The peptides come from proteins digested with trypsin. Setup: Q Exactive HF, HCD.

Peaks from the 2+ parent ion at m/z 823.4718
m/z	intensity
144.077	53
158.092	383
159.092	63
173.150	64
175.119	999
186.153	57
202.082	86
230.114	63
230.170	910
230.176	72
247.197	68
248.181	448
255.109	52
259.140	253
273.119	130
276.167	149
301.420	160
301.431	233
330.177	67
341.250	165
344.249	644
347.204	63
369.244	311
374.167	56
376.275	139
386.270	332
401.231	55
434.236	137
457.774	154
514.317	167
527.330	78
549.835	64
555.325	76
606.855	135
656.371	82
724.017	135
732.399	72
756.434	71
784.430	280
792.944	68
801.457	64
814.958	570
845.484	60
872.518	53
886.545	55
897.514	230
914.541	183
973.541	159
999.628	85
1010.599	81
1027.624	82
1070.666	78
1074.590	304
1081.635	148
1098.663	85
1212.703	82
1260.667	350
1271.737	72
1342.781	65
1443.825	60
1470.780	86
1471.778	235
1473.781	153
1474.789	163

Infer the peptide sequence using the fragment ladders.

The precursor's neutral mass is 1644.929 Da, given m/z 823.4718 and charge 2+.

From the C-terminus, the y series, with water plus one proton (19.018) as its origin:
y1 175.119: +156.101 = R
y2 276.167: +101.048 = T
y3 347.204: +71.037 = A
y4 434.236: +87.032 = S
y? 732.399: +298.163 = an unassigned stretch
y? 845.484: +113.085 = L/I
y? 973.541: +128.057 = Q
y? 1074.590: +101.049 = T
y? 1260.667: +186.077 = W
Difference between MH+ and the last y ion: 385.27 = R with the terminal +229.16

Reading from the N-terminal end, the b series starts at a proton (1.007):
b1 386.270: +385.263 = R with the terminal +229.16
b? 801.457: +415.187 = an unassigned stretch
b? 914.541: +113.084 = L/I
b? 1027.624: +113.083 = L/I
b? 1098.663: +71.039 = A
b? 1212.703: +114.040 = N

It matches [TMT6plex]-RWTQLLANSATR, which is 1644.926 Da by calculation. Note that the steps do not separate L from I.

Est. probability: 0.99
Peak annotations:
y1-NH3 158.092
Imm-W 159.092
y1 175.119
int. NS 202.082
int. TQ 230.114
intact tag 230.170
int. ANS-H2O 255.109
y2-NH3 259.140
int. ANS 273.119
y2 276.167
y3-NH3 330.177
y3 347.204
int. NSAT 374.167
b1 386.270
y4 434.236
b6++ 514.317
b7++ 549.835
b2-NH3 555.325
b8++ 606.855
b3-NH3 656.371
y7 732.399
b4-NH3 784.430
b4 801.457
precursor-NH3++ 814.958
y8 845.484
a5 886.545
b5-NH3 897.514
b5 914.541
y9 973.541
a6 999.628
b6-NH3 1010.599
b6 1027.624
a7 1070.666
y10 1074.590
b7-NH3 1081.635
b7 1098.663
b8 1212.703
y11 1260.667